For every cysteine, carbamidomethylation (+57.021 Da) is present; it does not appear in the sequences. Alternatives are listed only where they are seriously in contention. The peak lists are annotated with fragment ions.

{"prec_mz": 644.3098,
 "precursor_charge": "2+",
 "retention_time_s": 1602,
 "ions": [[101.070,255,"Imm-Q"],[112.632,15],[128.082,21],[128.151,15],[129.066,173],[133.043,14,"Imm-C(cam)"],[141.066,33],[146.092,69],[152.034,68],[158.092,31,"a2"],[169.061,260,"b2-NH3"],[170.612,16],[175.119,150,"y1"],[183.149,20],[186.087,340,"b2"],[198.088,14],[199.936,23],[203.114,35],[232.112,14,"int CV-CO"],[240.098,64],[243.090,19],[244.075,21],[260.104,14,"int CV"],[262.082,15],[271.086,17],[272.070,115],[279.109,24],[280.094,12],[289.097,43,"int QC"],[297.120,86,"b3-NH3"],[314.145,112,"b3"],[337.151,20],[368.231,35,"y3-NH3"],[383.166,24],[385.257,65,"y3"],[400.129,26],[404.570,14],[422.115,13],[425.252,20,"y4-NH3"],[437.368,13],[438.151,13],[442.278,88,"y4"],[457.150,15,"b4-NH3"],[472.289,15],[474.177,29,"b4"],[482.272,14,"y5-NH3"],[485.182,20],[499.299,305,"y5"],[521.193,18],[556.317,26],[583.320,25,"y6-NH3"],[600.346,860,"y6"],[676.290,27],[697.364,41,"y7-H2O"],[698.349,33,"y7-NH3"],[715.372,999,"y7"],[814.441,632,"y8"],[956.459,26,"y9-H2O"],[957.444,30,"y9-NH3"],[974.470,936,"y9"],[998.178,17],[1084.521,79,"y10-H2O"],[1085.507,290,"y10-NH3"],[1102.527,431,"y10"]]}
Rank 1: GQQCVDTGGPIR (confidence 0.99)
Formula: C51H86N18O19S; Monoisotopic mass: 1286.6037 Da; Precursor mass error: +1.0 ppm; Backbone bonds with an ion: 9 of 11; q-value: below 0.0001; Taxon: Schistosoma mansoni; Precursor neutral mass: 1286.605 Da

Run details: This sample is of Schistosoma mansoni origin. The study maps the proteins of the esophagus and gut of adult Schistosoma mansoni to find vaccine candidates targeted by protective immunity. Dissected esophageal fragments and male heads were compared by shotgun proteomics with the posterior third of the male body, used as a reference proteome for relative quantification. Recorded for this sample: material: esophageal fragment; time: adult, 45 days after mouse infection. Protein digestion was performed with trypsin.